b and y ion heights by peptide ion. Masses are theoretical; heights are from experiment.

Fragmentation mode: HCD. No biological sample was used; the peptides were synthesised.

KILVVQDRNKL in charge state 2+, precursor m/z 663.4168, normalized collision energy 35
1084.647|1000 y9
872.495|830 y7
971.563|645 y8
773.426|394 y6
530.341|261 y4
1197.731|215 y10
542.827|177 y9++
355.270|152 b3
242.186|138 b2
645.368|111 y5
454.339|103 b4
597.870|85 b10++
436.751|68 y7++
1066.637|67 b9
486.285|67 y8++
553.407|43 b5
599.369|38 y10++
260.197|33 y2
374.240|21 y3
796.493|20 b7
533.822|14 b9++
952.594|14 b8
387.217|11 y6++
132.102|6 y1

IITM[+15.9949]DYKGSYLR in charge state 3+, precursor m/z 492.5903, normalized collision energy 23
625.298|1000 y10++
681.840|259 y11++
227.175|90 b2
443.743|57 y7++
595.320|25 y5
574.774|24 y9++
590.285|13 b5
501.256|7 y8++
723.415|5 y6
1001.505|4 y8
328.223|4 b3
362.211|4 y6++
886.478|4 y7
175.119|3 y1
538.298|2 y4
451.266|2 y3
753.349|2 b6
298.164|1 y5++
441.225|1 b7++
288.203|1 y2
475.258|1 b4

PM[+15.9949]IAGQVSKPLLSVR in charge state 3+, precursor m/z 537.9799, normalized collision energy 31
684.440|1000 y6
245.095|227 b2
342.724|195 y6++
627.880|173 y12++
614.297|163 b6
757.940|119 y14++
358.180|105 b3
713.365|104 b7
175.119|100 y1
899.567|94 y8
592.362|73 y11++
474.303|65 y4
800.397|63 b8
587.388|62 y5
429.217|60 b4
812.535|53 y7
406.771|46 y7++
361.219|37 y3
513.276|29 b10++
928.492|28 b9
450.287|22 y8++
998.636|20 y9
486.238|19 b5
499.821|19 y9++
563.851|17 y10++
1183.716|13 y11

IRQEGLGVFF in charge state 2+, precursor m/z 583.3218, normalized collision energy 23
853.489|1000 b8
313.155|773 y2
166.086|197 y1
427.248|166 b8++
1000.557|160 b9
500.782|140 b9++
697.399|86 b6
754.421|83 b7
527.294|27 b4
469.245|18 y4
584.315|15 b5
412.223|12 y3
377.714|11 b7++
639.350|10 y6
896.451|7 y8
270.192|7 b2
398.251|6 b3
768.393|4 y7